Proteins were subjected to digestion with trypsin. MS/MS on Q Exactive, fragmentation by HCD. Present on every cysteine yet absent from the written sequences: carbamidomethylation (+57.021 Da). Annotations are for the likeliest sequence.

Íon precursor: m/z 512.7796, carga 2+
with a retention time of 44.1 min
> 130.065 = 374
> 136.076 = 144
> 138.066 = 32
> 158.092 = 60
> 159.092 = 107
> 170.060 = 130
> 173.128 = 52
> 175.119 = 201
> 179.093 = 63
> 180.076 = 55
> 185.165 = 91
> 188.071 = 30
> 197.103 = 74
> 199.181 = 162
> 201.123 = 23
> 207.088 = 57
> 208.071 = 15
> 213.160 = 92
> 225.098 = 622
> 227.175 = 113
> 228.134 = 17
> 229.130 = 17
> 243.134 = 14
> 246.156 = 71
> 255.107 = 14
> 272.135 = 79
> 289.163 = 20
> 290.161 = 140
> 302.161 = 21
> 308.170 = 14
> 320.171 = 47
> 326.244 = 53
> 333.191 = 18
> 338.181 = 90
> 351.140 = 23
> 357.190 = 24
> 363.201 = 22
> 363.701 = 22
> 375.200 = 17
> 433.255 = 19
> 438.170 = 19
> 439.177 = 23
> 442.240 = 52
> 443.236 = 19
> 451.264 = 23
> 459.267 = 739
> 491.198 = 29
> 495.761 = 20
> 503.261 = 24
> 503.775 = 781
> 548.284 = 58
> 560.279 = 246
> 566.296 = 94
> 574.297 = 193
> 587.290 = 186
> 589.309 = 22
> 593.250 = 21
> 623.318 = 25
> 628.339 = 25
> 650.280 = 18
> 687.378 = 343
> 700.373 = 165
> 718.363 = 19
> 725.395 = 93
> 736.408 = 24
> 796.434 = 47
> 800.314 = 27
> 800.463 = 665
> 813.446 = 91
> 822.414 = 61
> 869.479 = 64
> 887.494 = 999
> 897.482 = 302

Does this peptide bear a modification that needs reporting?
The answer is no.

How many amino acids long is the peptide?
Peptide length = 9 residues.

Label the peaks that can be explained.
175.119	y_1
289.163	y_2
459.267	y_4
574.297	y_5
687.378	y_6
800.463	y_7
887.494	y_8
225.098	b_2
338.181	b_3
451.264	b_4
566.296	b_5
623.318	b_6
736.408	b_7
158.092	y_1-NH3
272.135	y_2-NH3
442.240	y_4-NH3
869.479	y_8-H2O
207.088	b_2-H2O
320.171	b_3-H2O
433.255	b_4-H2O
548.284	b_5-H2O
197.103	a_2
503.775	p-H2O(2+)
173.128	int SL-CO
199.181	int LL-CO
201.123	int SL
227.175	int LL
228.134	int IN

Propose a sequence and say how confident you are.
  HSLLDGINR - 99%